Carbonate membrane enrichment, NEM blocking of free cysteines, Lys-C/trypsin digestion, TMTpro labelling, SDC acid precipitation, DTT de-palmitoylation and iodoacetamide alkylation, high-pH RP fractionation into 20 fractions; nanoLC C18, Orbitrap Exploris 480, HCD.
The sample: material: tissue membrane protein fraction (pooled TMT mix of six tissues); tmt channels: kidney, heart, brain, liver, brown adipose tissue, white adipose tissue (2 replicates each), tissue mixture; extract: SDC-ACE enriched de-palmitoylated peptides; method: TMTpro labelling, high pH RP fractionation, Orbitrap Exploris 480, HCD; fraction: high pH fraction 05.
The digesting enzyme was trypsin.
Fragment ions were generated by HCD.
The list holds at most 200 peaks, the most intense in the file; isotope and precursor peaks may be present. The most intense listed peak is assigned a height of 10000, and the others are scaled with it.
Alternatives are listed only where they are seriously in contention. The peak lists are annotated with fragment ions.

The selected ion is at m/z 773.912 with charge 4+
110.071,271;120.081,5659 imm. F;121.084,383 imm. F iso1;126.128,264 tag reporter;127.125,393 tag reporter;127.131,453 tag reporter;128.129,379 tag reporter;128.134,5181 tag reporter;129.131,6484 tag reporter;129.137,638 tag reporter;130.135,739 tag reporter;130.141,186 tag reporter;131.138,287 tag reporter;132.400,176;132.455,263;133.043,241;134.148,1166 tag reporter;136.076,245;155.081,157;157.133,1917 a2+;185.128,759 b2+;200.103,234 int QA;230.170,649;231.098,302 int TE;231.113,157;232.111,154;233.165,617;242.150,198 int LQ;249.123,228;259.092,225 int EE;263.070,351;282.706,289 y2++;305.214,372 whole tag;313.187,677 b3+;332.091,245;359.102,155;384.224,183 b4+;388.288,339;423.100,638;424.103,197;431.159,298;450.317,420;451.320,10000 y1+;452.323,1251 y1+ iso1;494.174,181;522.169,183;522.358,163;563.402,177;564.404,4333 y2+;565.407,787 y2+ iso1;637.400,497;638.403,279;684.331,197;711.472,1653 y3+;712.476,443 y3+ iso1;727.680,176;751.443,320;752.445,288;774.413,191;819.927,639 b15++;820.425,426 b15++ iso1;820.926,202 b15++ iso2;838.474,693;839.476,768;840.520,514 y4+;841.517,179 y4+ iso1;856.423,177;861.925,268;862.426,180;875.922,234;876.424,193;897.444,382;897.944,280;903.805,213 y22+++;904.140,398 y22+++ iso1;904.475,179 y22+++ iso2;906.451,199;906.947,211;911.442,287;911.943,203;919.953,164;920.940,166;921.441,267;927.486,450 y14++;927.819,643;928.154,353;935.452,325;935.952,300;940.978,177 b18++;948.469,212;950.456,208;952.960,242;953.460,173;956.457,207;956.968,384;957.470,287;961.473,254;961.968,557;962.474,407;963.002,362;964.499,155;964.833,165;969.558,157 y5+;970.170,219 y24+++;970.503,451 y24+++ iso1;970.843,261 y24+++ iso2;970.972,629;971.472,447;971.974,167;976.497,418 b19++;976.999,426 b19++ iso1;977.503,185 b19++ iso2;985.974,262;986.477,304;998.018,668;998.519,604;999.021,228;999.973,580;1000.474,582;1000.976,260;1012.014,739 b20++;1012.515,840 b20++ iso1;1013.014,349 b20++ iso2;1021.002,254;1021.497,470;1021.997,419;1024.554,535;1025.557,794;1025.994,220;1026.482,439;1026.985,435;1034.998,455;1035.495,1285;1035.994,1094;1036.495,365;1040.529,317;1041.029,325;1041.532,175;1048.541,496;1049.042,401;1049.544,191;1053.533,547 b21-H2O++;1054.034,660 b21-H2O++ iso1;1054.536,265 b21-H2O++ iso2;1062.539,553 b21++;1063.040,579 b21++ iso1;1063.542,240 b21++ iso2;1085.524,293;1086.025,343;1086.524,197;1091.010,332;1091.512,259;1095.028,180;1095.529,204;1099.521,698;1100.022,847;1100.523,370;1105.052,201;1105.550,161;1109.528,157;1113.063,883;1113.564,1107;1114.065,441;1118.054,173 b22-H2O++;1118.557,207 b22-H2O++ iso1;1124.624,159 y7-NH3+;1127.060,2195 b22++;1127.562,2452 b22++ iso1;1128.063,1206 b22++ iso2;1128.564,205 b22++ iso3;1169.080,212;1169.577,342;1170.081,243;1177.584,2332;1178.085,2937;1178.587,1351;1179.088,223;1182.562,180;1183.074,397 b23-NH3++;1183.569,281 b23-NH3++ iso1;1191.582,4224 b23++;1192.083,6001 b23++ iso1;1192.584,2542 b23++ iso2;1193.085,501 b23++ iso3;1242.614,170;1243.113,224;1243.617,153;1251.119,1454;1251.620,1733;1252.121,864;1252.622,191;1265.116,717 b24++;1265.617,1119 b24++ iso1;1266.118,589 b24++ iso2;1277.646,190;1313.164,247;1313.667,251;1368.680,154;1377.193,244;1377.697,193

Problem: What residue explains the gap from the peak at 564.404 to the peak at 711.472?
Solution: The residue matching the gap of 147.068 is phenylalanine (F), residue mass 147.068.

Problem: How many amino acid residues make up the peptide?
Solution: A total of 26 residues.

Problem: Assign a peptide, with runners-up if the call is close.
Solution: ALQASALNAWRGQRDNAGAATEEFIK(+304.21)
Match confidence: confident

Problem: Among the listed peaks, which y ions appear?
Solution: y1, y2, y3, y4, y5, y14, y22 and y24.

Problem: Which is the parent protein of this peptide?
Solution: Fructose-bisphosphate aldolase C (Aldoc, P05063, Mus musculus), residues 305 to 330.